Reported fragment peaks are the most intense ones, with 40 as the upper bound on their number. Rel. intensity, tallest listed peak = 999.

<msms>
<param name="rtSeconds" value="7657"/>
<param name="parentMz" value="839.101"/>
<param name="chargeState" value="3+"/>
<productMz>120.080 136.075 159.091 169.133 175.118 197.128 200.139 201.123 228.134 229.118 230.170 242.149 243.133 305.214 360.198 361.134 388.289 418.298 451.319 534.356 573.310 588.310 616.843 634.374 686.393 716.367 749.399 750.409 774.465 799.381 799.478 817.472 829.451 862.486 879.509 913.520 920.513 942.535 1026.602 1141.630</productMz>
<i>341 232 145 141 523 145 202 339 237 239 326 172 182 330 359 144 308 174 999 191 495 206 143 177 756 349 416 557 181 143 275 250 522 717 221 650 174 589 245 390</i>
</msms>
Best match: TSGDTLELVEESLDLNLLNNAVR 0.90
Molecular formula: C106H179N29O41 | Theoretical neutral mass: 2514.2813 Da | Matched intensity: 27% | Bond coverage: 8 of 22 | Organism: Mus musculus | Observed mass: 2514.281 Da | Residues whose order the peaks leave open: T1-D4, T5-L13, N19-V22
Peaks accounted for: {"y1": 175.118, "y5": 573.310, "y6": 686.393, "y7": 799.478, "y8": 913.520, "y9": 1026.602, "y10": 1141.630, "b4": 361.134, "b8-H2O": 799.381}

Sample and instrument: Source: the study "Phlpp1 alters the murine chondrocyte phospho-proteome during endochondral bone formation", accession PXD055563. In terms of species, the sample is from Mus musculus. Experimental condition: material: chondrocytes; extract: total protein (unenriched); fraction: 03. For digestion, trypsin was used. The instrument used was Orbitrap Fusion Lumos.